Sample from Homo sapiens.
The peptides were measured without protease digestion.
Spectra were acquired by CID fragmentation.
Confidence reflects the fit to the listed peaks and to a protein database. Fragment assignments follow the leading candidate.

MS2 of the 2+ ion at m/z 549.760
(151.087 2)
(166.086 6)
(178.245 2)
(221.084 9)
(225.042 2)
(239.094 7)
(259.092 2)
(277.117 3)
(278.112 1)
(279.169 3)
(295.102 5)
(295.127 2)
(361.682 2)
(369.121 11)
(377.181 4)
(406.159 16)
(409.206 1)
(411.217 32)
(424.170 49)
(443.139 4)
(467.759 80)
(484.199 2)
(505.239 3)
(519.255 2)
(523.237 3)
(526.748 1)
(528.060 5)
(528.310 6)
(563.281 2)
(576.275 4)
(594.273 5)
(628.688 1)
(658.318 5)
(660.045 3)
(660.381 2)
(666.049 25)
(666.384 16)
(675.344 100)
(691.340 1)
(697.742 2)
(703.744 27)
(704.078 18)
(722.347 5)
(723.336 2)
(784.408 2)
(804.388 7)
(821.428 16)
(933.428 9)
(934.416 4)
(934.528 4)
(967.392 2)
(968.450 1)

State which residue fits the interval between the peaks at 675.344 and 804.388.
Gap 129.044: glutamate (E), residue mass 129.043.

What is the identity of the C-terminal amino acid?
F = phenylalanine.

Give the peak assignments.
mz,ion
166.086,y1
295.127,y2
424.170,y3
523.237,y4
594.273,y5
278.112,b2
377.181,b3
505.239,b4
576.275,b5
675.344,b6
804.388,b7
933.428,b8
277.117,y2-18
406.159,y3-18
658.318,b6-17
259.092,internal EE

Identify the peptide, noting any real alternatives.
NYVQAVEEF (confident)

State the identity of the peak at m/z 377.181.
At m/z 377.181: b3, corresponding to the first 3 residues (NYV), charge 1+.